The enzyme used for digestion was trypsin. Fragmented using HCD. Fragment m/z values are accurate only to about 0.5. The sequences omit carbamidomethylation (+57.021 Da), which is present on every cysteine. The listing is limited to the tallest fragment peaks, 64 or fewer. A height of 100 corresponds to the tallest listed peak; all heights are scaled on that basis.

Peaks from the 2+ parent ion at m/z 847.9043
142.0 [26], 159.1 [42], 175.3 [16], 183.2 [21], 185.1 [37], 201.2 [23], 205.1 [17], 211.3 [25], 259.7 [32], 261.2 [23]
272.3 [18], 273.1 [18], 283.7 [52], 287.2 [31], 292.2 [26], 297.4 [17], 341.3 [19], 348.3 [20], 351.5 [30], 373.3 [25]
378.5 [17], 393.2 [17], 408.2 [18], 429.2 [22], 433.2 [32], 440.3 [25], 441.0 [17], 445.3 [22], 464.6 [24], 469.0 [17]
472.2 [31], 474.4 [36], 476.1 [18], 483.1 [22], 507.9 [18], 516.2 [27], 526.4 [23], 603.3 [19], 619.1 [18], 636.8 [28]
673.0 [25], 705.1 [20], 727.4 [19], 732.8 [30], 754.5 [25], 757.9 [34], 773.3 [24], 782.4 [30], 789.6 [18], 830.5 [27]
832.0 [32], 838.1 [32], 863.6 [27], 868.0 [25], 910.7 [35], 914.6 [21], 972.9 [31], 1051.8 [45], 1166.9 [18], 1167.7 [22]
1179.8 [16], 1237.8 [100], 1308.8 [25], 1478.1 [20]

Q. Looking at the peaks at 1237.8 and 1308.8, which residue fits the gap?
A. gap=71.0; residue=alanine (A); residue mass=71.0

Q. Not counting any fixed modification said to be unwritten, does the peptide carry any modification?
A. No reportable modification.

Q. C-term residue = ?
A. R, that is, arginine.

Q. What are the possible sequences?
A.
#1 EGLSAADYEVADWLR [fairly confident]

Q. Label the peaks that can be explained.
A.
y1 +R	175.3
y3 +WL	474.4
y8	1051.8
y8^2+	526.4
y9 +D	1166.9
y10 +A	1237.8
y11 +A	1308.8
b5-H2O	440.3
b8-H2O	789.6
a3	272.3

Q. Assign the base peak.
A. The ion at m/z 1237.8 is y10, corresponding to the last 10 residues (ADYEVADWLR), charge 1+.